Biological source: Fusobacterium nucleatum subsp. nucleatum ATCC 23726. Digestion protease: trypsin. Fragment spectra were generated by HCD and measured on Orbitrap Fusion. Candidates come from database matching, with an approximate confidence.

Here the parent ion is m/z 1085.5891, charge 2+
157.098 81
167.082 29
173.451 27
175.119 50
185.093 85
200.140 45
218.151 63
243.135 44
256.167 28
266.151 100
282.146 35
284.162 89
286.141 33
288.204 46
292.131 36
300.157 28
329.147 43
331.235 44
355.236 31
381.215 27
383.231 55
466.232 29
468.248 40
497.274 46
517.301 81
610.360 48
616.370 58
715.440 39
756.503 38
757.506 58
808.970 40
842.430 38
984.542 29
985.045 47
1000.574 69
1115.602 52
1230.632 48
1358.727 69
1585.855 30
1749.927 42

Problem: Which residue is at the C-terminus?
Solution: Lysine, K.

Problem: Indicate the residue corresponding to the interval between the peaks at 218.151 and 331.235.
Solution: Gap: 113.084 | Match: leucine or isoleucine (L/I) | Residue mass: 113.084

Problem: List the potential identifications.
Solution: TTPSVVNIKDN(deam)GEVVVGEIAK - 98%

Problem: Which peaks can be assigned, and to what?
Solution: 157.10 internal-VG, 185.09 b2-H2O, 200.14 y2-H2O, 218.15 y2, 243.14 internal-EI, 256.17 internal-VVG, 266.15 internal-PSV-H2O, 282.15 b3-H2O, 284.16 internal-PSV, 286.14 internal-TPS, 300.16 b3, 331.24 y3, 355.24 internal-VVVG, 383.23 internal-PSVV, 468.25 b5-H2O, 497.27 internal-PSVVN, 517.30 y5, 610.36 internal-PSVVNI, 616.37 y6, 715.44 y7, 984.54 y19++, 985.05 y19++ isotope, 1000.57 y10, 1115.60 y11, 1230.63 y12, 1358.73 y13, 1585.86 y15

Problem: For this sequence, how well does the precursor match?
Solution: The computed m/z is 1085.5837; the error is therefore +5.0 ppm.

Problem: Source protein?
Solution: Chaperone protein DnaK (dnaK, Q8RH05), residues 35 to 55.

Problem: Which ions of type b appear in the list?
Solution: b3.